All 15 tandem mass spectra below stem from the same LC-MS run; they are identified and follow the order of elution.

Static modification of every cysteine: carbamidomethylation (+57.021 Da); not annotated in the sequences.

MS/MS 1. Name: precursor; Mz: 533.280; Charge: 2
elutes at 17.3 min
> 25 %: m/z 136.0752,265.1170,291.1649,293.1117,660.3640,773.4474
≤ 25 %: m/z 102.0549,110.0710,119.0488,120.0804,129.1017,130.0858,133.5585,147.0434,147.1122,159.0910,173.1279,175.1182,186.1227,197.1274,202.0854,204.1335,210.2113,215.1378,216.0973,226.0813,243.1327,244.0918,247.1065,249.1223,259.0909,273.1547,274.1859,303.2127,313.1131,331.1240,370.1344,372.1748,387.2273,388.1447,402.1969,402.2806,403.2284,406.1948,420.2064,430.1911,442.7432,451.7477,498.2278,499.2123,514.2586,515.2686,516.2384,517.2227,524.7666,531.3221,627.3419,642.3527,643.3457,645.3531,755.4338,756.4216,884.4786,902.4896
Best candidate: YEIEEVRK, 99%
Formula: C47H76N12O16
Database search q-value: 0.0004
Stretches of unproven order: none
Annotation: {"102.0549": "Imm-E", "129.1017": "y1-H2O", "130.0858": "y1-NH3", "136.0752": "Imm-Y", "147.1122": "y1", "215.1378": "internal EI-CO", "243.1327": "internal EI", "259.0909": "internal EE", "265.1170": "a2", "293.1117": "b2", "303.2127": "y2", "372.1748": "internal EIE", "387.2273": "y6²⁺", "402.2806": "y3", "406.1948": "b3", "442.7432": "y7-H2O²⁺", "451.7477": "y7²⁺", "514.2586": "internal EEVR", "517.2227": "b4-H2O", "524.7666": "precursor-NH3²⁺", "531.3221": "y4", "642.3527": "y5-H2O", "660.3640": "y5", "755.4338": "y6-H2O", "756.4216": "y6-NH3", "773.4474": "y6", "884.4786": "y7-H2O", "902.4896": "y7"}

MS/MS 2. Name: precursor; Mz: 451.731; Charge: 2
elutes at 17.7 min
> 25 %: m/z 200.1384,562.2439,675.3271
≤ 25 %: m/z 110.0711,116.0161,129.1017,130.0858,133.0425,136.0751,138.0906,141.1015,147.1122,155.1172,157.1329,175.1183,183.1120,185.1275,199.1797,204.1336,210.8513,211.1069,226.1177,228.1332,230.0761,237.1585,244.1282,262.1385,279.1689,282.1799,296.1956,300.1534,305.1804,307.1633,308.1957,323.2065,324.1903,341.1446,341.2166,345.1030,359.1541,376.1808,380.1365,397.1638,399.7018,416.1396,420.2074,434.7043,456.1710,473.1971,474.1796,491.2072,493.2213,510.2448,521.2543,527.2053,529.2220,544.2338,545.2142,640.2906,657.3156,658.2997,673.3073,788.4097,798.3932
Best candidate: NLLADNDK, 99%
Formula: C37H63N11O15
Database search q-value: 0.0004
Stretches of unproven order: none
Annotation: {"129.1017": "y1-H2O", "130.0858": "y1-NH3", "147.1122": "y1", "157.1329": "internal LA-CO", "185.1275": "internal LA", "200.1384": "a2", "211.1069": "b2-NH3", "228.1332": "b2", "230.0761": "internal DN", "244.1282": "y2-H2O", "262.1385": "y2", "300.1534": "internal LAD", "323.2065": "b3-H2O", "324.1903": "b3-NH3", "341.2166": "b3", "345.1030": "internal DND", "359.1541": "y3-NH3", "376.1808": "y3", "416.1396": "internal ADND", "473.1971": "y4-H2O", "474.1796": "y4-NH3", "491.2072": "y4", "544.2338": "y5-H2O", "545.2142": "y5-NH3", "562.2439": "y5", "657.3156": "y6-H2O", "658.2997": "y6-NH3", "675.3271": "y6", "788.4097": "y7"}

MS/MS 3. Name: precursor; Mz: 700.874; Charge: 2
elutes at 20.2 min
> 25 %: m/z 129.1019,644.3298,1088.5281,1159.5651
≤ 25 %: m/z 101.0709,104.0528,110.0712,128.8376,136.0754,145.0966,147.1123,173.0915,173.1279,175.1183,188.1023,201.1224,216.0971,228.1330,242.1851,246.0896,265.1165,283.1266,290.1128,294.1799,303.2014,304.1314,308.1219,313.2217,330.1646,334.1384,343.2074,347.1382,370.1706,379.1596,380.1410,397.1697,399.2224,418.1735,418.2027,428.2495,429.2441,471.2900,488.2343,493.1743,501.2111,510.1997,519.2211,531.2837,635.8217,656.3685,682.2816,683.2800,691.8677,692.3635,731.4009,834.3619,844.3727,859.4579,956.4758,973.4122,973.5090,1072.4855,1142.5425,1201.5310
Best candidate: LKADNQSLINER, 99%
Formula: C58H101N19O21
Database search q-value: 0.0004
Stretches of unproven order: S7-L8, N10-E11
Annotation: {"101.0709": "Imm-Q", "175.1183": "y1", "188.1023": "internal QS-CO", "216.0971": "internal QS", "228.1330": "internal IN", "242.1851": "b2", "313.2217": "b3", "418.2027": "y3", "428.2495": "b4", "531.2837": "y4", "635.8217": "y11-NH3²⁺", "644.3298": "y11²⁺", "691.8677": "precursor-H2O²⁺", "692.3635": "precursor-NH3²⁺", "731.4009": "y6", "859.4579": "y7", "956.4758": "y8-NH3", "973.5090": "y8", "1088.5281": "y9", "1142.5425": "y10-NH3", "1159.5651": "y10"}
Probably co-isolated: TVEVEQDEEPAR [z=2] - b2 201.1224, b3 330.1646, y3 343.2074, y7 844.3727, y8 973.4122, y9 1072.4855, y10 1201.5310

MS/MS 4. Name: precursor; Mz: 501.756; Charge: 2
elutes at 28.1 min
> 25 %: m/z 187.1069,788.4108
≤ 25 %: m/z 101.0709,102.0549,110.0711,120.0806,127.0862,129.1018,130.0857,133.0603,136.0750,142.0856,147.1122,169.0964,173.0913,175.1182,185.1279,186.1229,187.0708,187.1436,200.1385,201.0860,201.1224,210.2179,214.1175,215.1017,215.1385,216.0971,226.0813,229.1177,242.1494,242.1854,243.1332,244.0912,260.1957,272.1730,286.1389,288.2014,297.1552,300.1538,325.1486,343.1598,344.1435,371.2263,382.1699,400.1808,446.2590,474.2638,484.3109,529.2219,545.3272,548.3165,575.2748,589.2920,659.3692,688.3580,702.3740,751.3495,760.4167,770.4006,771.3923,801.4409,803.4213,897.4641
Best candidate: DVENVGELK, 99%
Formula: C42H71N11O17
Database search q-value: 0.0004
Stretches of unproven order: D1-V2, G6-E7
Annotation: {"102.0549": "Imm-E", "129.1018": "y1-H2O", "130.0857": "y1-NH3", "147.1122": "y1", "186.1229": "internal NV-CO", "187.0708": "internal GE", "187.1069": "a2", "201.1224": "internal VE-CO", "214.1175": "internal NV", "215.1017": "b2", "215.1385": "internal EL-CO", "216.0971": "internal EN-CO", "226.0813": "internal EN-H2O", "229.1177": "internal VE", "242.1854": "y2-H2O", "243.1332": "internal EL", "244.0912": "internal EN", "260.1957": "y2", "286.1389": "internal VGE", "300.1538": "internal GEL", "325.1486": "internal VEN-H2O", "343.1598": "internal VEN", "344.1435": "b3", "371.2263": "y3-H2O", "400.1808": "internal ENVG", "446.2590": "y4", "545.3272": "y5", "659.3692": "y6", "770.4006": "y7-H2O", "771.3923": "y7-NH3", "788.4108": "y7"}

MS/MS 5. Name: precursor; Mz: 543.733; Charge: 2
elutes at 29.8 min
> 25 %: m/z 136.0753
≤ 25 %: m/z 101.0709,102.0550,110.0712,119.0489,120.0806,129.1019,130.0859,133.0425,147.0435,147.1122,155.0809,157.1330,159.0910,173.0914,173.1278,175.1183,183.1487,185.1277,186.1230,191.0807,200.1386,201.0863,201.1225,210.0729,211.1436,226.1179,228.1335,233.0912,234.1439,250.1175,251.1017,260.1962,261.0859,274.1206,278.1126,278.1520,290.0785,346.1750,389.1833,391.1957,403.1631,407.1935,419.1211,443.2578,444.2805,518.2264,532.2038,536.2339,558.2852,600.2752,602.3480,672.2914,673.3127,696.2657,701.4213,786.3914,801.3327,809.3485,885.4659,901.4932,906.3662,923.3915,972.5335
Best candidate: YNLCEEMK, 99%
Formula: C45H71N11O16S2
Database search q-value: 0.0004
Stretches of unproven order: none
Annotation: {"102.0550": "Imm-E", "129.1019": "y1-H2O", "130.0859": "y1-NH3", "133.0425": "Imm-C(cam)", "136.0753": "Imm-Y", "147.1122": "y1", "200.1386": "internal NL-CO", "228.1335": "internal NL", "250.1175": "a2", "261.0859": "b2-NH3", "274.1206": "internal LC", "278.1126": "b2", "278.1520": "y2", "290.0785": "internal CE", "389.1833": "y3-H2O", "391.1957": "b3", "403.1631": "internal LCE", "407.1935": "y3", "419.1211": "internal CEE", "518.2264": "y4-H2O", "532.2038": "internal LCEE", "536.2339": "y4", "696.2657": "y5", "809.3485": "y6", "906.3662": "y7-NH3", "923.3915": "y7"}

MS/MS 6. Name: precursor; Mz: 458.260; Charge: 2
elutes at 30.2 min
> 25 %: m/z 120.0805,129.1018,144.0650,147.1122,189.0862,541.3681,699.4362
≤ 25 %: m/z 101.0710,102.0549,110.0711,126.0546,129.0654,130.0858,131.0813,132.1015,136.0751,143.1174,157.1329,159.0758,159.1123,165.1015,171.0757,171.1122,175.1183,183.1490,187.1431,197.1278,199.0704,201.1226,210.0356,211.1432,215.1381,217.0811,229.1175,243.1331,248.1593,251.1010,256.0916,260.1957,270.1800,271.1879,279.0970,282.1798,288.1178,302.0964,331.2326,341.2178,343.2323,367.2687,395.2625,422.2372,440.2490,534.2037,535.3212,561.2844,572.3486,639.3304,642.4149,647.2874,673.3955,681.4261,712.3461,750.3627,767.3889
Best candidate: DTGTPLAIK, 99%
Formula: C40H70N10O14
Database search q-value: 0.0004
Stretches of unproven order: D1-T2, P5-L6
Annotation: {"129.1018": "y1-H2O", "130.0858": "y1-NH3", "147.1122": "y1", "189.0862": "a2", "199.0704": "b2-H2O", "217.0811": "b2", "256.0916": "b3-H2O", "260.1957": "y2", "271.1879": "y5²⁺", "282.1798": "internal PLA", "331.2326": "y3", "341.2178": "y7-H2O²⁺", "395.2625": "internal PLAI", "541.3681": "y5", "642.4149": "y6", "681.4261": "y7-H2O", "699.4362": "y7"}

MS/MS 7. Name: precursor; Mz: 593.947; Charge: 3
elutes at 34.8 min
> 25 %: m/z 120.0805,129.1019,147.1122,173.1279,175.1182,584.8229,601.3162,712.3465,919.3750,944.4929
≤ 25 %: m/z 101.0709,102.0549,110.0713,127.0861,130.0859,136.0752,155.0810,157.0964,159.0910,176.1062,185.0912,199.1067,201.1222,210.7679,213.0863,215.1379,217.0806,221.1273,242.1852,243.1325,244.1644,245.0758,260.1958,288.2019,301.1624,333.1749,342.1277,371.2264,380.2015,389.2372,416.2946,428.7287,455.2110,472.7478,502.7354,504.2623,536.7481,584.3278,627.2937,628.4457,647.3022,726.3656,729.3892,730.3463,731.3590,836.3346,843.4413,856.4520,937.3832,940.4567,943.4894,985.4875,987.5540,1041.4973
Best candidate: KFDEDGSGTIEPDELK, 90%
Formula: C76H118N18O31
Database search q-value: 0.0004
Stretches of unproven order: K1-G8, I10-E11
Annotation: {"102.0549": "Imm-E", "120.0805": "Imm-F", "129.1019": "y1-H2O", "130.0859": "y1-NH3", "147.1122": "y1", "242.1852": "y2-H2O", "260.1958": "y2", "301.1624": "y5²⁺", "342.1277": "internal EPD", "371.2264": "y3-H2O", "389.2372": "y3", "455.2110": "internal IEPD", "472.7478": "y8²⁺", "504.2623": "y4", "601.3162": "y5", "712.3465": "y6-H2O", "836.3346": "b8", "843.4413": "y7", "919.3750": "b9-H2O", "937.3832": "b9", "944.4929": "y8"}

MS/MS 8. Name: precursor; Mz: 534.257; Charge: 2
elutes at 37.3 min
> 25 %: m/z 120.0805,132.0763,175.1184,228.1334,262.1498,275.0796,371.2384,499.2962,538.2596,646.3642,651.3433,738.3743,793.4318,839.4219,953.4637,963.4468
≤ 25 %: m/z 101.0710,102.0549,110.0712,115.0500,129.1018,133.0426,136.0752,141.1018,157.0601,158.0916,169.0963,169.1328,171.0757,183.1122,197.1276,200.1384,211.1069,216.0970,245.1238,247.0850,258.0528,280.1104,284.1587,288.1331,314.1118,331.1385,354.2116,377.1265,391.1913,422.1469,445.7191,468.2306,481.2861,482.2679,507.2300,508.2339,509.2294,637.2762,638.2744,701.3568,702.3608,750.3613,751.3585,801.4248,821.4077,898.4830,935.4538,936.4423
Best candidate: NCFFQPVR, 99%
Formula: C48H70N14O12S
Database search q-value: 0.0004
Stretches of unproven order: P6-V7
Annotation: {"101.0710": "Imm-Q", "120.0805": "Imm-F", "133.0426": "Imm-C(cam)", "158.0916": "y1-NH3", "169.1328": "internal PV-CO", "175.1184": "y1", "197.1276": "internal PV", "247.0850": "a2", "258.0528": "b2-NH3", "275.0796": "b2", "354.2116": "y3-NH3", "371.2384": "y3", "422.1469": "b3", "481.2861": "y4-H2O", "482.2679": "y4-NH3", "499.2962": "y4", "646.3642": "y5", "793.4318": "y6", "936.4423": "y7-NH3", "953.4637": "y7"}

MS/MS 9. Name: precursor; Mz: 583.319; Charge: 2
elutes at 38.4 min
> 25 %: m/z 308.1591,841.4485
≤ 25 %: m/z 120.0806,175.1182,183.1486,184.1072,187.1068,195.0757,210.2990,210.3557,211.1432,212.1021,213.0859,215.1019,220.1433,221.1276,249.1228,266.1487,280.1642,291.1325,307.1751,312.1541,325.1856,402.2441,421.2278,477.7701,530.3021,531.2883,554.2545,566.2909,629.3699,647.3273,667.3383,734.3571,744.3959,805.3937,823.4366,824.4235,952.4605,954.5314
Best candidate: NPLPDVQNIR, 99%
Formula: C50H84N16O16
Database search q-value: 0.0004
Stretches of unproven order: N1-P2, N8-I9
Annotation: {"175.1182": "y1", "183.1486": "internal PL-CO", "184.1072": "a2", "187.1068": "internal DV-CO", "195.0757": "b2-NH3", "211.1432": "internal PL", "212.1021": "b2", "213.0859": "internal PD", "215.1019": "internal DV", "307.1751": "b3-H2O", "308.1591": "b3-NH3", "312.1541": "internal PDV", "325.1856": "b3", "402.2441": "y3", "421.2278": "y7²⁺", "477.7701": "y8²⁺", "530.3021": "y4", "554.2545": "internal PDVQN", "629.3699": "y5", "667.3383": "internal PDVQNI", "744.3959": "y6", "823.4366": "y7-H2O", "824.4235": "y7-NH3", "841.4485": "y7", "954.5314": "y8"}

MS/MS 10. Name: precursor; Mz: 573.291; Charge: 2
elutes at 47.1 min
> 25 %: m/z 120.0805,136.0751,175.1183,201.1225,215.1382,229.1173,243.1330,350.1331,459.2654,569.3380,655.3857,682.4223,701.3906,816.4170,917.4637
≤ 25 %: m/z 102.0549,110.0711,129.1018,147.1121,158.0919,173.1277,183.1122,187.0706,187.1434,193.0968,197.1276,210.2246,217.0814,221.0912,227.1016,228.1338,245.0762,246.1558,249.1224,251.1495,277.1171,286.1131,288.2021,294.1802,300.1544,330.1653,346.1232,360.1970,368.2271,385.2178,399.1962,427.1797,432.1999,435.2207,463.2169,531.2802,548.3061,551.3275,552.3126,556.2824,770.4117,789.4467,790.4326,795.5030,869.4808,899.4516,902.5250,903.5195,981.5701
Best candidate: DLTDEIVNAR, 99%
Formula: C47H80N14O19
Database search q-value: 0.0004
Stretches of unproven order: D1-L2, E5-I6
Annotation: {"102.0549": "Imm-E", "158.0919": "y1-NH3", "175.1183": "y1", "201.1225": "a2", "229.1173": "b2", "246.1558": "y2", "330.1653": "b3", "346.1232": "internal TDE", "360.1970": "y3", "427.1797": "b4-H2O", "459.2654": "y4", "701.3906": "y6", "816.4170": "y7", "899.4516": "y8-H2O", "917.4637": "y8"}

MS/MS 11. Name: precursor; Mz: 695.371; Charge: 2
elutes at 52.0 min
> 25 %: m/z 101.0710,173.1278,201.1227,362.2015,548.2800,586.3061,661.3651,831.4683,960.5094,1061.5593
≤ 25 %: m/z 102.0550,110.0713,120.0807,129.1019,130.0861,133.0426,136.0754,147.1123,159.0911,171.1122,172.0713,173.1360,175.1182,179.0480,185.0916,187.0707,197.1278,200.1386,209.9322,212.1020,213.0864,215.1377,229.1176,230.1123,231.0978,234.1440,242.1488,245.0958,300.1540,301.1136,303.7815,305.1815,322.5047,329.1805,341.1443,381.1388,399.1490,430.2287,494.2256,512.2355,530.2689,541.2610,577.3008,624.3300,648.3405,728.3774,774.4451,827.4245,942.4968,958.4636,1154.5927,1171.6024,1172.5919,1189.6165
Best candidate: SIQTEGLLWGASK, 99%
Formula: C62H100N16O20
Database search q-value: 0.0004
Stretches of unproven order: S1-I2
Annotation: {"101.0710": "Imm-Q", "102.0550": "Imm-E", "129.1019": "y1-H2O", "130.0861": "y1-NH3", "147.1123": "y1", "159.0911": "Imm-W", "171.1122": "internal GL", "173.1278": "a2", "187.0707": "internal EG", "201.1227": "b2", "212.1020": "internal QT-H2O", "213.0864": "internal TE-H2O", "230.1123": "internal QT", "231.0978": "internal TE", "234.1440": "y2", "242.1488": "internal IQ", "300.1540": "internal EGL", "305.1815": "y3", "329.1805": "b3", "362.2015": "y4", "430.2287": "b4", "530.2689": "y5-H2O", "541.2610": "b5-H2O", "548.2800": "y5", "586.3061": "y11-H2O²⁺", "661.3651": "y6", "774.4451": "y7", "831.4683": "y8", "942.4968": "y9-H2O", "960.5094": "y9", "1061.5593": "y10", "1171.6024": "y11-H2O", "1172.5919": "y11-NH3", "1189.6165": "y11"}

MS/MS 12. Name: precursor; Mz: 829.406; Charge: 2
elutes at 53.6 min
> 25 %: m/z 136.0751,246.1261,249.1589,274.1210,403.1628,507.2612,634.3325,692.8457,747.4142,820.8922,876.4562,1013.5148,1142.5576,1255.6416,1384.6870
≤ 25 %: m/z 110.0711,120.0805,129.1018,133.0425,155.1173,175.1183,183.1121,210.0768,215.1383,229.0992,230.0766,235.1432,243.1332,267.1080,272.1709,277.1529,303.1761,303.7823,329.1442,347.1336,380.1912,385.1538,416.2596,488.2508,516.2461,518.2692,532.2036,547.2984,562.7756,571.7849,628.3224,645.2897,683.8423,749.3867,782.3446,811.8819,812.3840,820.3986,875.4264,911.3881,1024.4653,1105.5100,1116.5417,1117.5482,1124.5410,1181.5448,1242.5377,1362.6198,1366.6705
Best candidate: CIELEHELSMLQR, 99%
Formula: C69H116N20O23S2
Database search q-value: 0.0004
Stretches of unproven order: none
Annotation: {"110.0711": "Imm-H", "133.0425": "a1", "175.1183": "y1", "215.1383": "internal IE-CO", "243.1332": "internal IE", "246.1261": "a2", "267.1080": "internal EH", "274.1210": "b2", "303.1761": "y2", "380.1912": "internal LEH", "385.1538": "b3-H2O", "403.1628": "b3", "416.2596": "y3", "488.2508": "a4", "507.2612": "y8²⁺", "516.2461": "b4", "547.2984": "y4", "562.7756": "y9-H2O²⁺", "571.7849": "y9²⁺", "628.3224": "y10²⁺", "634.3325": "y5", "645.2897": "b5", "683.8423": "y11-H2O²⁺", "692.8457": "y11²⁺", "747.4142": "y6", "749.3867": "y12²⁺", "782.3446": "b6", "820.3986": "precursor-H2O²⁺", "820.8922": "precursor-NH3²⁺", "876.4562": "y7", "911.3881": "b7", "1013.5148": "y8", "1024.4653": "b8", "1124.5410": "y9-H2O", "1142.5576": "y9", "1242.5377": "b10", "1255.6416": "y10", "1366.6705": "y11-H2O", "1384.6870": "y11"}

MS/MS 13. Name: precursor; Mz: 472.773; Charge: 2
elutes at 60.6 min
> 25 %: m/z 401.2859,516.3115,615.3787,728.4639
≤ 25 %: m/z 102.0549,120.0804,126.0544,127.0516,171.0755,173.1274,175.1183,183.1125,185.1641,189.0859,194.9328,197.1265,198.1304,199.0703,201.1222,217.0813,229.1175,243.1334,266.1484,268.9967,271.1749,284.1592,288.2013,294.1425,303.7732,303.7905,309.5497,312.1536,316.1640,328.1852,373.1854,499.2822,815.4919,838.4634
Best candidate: ESIVDLLR, 99%
Formula: C41H73N11O14
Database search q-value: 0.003
Stretches of unproven order: none
Annotation: {"102.0549": "a1", "173.1274": "internal SI-CO", "175.1183": "y1", "183.1125": "internal SI-H2O", "189.0859": "a2", "199.0703": "b2-H2O", "201.1222": "internal SI", "217.0813": "b2", "229.1175": "internal DL", "271.1749": "y2-NH3", "288.2013": "y2", "312.1536": "b3-H2O", "328.1852": "internal IVD", "401.2859": "y3", "499.2822": "y4-NH3", "516.3115": "y4", "615.3787": "y5", "728.4639": "y6", "815.4919": "y7"}

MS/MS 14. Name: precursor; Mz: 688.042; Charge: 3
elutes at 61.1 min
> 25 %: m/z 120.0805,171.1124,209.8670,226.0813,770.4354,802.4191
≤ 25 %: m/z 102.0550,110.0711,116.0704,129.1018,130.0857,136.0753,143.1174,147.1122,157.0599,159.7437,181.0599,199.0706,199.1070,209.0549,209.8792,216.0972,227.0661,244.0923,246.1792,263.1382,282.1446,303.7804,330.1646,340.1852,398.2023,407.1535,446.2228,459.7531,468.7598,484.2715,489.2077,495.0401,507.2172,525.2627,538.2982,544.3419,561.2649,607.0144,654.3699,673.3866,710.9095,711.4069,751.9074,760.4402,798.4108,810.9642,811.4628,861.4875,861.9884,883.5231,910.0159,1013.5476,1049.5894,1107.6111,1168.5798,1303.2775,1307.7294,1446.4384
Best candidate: ENPTTVLSLSHIPELNAVK, 99%
Formula: C91H152N24O30
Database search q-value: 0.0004
Stretches of unproven order: E1-N2, S8-L9, S10-H11, L15-A17
Annotation: {"102.0550": "a1", "110.0711": "Imm-H", "129.1018": "y1-H2O", "130.0857": "y1-NH3", "147.1122": "y1", "216.0972": "a2", "226.0813": "b2-H2O", "227.0661": "b2-NH3", "244.0923": "b2", "246.1792": "y2", "340.1852": "internal IPE", "525.2627": "internal PELNA", "544.3419": "y5", "607.0144": "y17³⁺", "654.3699": "y12²⁺", "673.3866": "y6", "710.9095": "y13²⁺", "711.4069": "y13²⁺ iso1", "760.4402": "y14²⁺", "770.4354": "y7", "810.9642": "y15²⁺", "811.4628": "y15²⁺ iso1", "861.4875": "y16²⁺", "861.9884": "y16²⁺ iso1", "883.5231": "y8", "910.0159": "y17²⁺", "1107.6111": "y10", "1307.7294": "y12"}

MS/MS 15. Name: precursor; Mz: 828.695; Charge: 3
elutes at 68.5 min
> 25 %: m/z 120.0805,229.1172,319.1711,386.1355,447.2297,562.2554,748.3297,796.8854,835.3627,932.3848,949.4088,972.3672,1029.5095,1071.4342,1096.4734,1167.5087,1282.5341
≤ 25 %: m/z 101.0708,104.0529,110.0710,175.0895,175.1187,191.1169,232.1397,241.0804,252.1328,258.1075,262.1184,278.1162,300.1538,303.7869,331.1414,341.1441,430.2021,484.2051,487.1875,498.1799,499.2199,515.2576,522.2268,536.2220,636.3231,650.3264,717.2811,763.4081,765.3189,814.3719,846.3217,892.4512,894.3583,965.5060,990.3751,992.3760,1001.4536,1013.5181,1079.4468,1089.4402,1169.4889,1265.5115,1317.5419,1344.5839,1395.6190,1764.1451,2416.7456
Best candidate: MAQEQEEGSVLDAFNSWDQSGR, 99%
Formula: C103H154N30O40S
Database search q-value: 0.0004
Stretches of unproven order: M1-Q3, E4-E6, G8-S9
Annotation: {"101.0708": "Imm-Q", "104.0529": "Imm-M", "120.0805": "Imm-F", "175.0895": "a2", "175.1187": "y1", "229.1172": "internal LD", "232.1397": "y2", "258.1075": "internal QE", "262.1184": "internal FN", "300.1538": "internal LDA", "319.1711": "y3", "331.1414": "b3", "430.2021": "y4-NH3", "447.2297": "y4", "562.2554": "y5", "717.2811": "b6", "748.3297": "y6", "835.3627": "y7", "846.3217": "b7", "932.3848": "y8-NH3", "949.4088": "y8", "972.3672": "b9-H2O", "990.3751": "b9", "1071.4342": "b10-H2O", "1079.4468": "y9-NH3", "1089.4402": "b10", "1096.4734": "y9", "1167.5087": "y10", "1265.5115": "y11-NH3", "1282.5341": "y11", "1317.5419": "b12", "1395.6190": "y12"}

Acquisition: In terms of species, the sample is from Actinia fragacea. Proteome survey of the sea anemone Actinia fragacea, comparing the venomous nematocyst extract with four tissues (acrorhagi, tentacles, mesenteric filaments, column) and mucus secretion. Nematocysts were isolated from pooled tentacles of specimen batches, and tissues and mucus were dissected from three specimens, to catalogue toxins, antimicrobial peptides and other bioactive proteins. Sample conditions: extract: SDT buffer protein extract, trypsin digest. Enzymatic digestion was performed using trypsin. The mass spectrometer used was Q Exactive HF, with HCD as the fragmentation method.